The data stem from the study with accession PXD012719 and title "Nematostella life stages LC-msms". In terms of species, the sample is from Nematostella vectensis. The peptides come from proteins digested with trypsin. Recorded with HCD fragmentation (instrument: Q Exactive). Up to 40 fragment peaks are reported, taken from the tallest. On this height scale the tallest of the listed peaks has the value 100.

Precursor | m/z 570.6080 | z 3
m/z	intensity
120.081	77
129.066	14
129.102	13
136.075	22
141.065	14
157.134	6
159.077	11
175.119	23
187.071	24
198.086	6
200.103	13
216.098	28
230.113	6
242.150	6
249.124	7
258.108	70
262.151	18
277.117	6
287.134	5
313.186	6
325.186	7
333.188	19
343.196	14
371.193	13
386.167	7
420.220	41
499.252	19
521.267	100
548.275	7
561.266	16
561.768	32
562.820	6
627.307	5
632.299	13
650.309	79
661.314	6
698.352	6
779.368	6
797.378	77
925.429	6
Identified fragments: 120.08 [imm(F)]; 129.07 [AG internal]; 159.08 [a2]; 175.12 [y1]; 187.07 [b2]; 198.09 [SQ-H2O internal]; 200.10 [QA internal]; 216.10 [SQ internal]; 230.11 [a3]; 242.15 [LQ internal]; 249.12 [FE-CO internal]; 258.11 [b3]; 262.15 [y2]; 277.12 [FE internal]; 287.13 [ASQ internal]; 313.19 [ALQ internal]; 333.19 [y3]; 343.20 [a4]; 371.19 [b4]; 420.22 [y4]; 499.25 [b5]; 521.27 [y5]; 627.31 [b7]; 632.30 [y6-H2O]; 650.31 [y6]; 661.31 [y13-H2O(2+)]; 698.35 [b8]; 779.37 [y7-H2O]; 797.38 [y7]; 925.43 [y8]
Interpretation: ADALQAGASQFETSASR
Estimated probability: 99%
Theoretical neutral mass: 1708.8016 Da
Intensity explained: 85%
Backbone bonds with an ion: 14 of 16
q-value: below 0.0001
From protein: V-SNARE coiled-coil homology domain-containing protein (NEMVEDRAFT_v1g57994, A7S1M0)
Location: 41-57
Species: Nematostella vectensis
Precursor neutral mass: 1708.802 Da
Residues whose order the peaks leave open: A1-D2, A6-G7